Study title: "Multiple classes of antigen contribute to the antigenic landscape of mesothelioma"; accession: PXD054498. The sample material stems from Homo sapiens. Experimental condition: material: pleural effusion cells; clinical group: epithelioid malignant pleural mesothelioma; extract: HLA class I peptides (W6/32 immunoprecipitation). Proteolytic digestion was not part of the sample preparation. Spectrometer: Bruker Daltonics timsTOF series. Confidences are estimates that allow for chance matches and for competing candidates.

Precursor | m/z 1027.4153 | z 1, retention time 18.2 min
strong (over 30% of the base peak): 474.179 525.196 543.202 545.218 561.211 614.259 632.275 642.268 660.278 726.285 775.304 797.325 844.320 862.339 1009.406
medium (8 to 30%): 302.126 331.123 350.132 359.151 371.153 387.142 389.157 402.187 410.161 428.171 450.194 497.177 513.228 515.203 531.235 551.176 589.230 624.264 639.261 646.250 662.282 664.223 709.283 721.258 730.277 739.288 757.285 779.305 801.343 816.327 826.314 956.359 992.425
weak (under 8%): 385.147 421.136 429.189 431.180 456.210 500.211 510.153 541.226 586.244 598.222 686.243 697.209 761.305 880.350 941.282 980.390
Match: ETASGDVDSF
P(correct): 0.99
Modified residues: none; Theoretical neutral mass: 1026.4142 Da; Explained intensity: 61%; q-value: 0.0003; Protein match: Protein XRP2 (RP2, O75695); Position in protein: 331-340; Taxon: Homo sapiens
Peak identities:
mz,ion
639.261,y6
726.285,y7 +S
797.325,y8 +A
302.126,b3 +ETA
389.157,b4 +S
561.211,b6 +GD
660.278,b7 +V
775.304,b8 +D
862.339,b9 +S
350.132,y3-H2O
779.305,y8-H2O
880.350,y9-H2O
428.171,b5-H2O
543.202,b6-H2O
642.268,b7-H2O
757.285,b8-H2O
844.320,b9-H2O
632.275,a7
1009.406,precursor-H2O
331.123,internal ASGD
359.151,internal SGDV
387.142,internal GDVD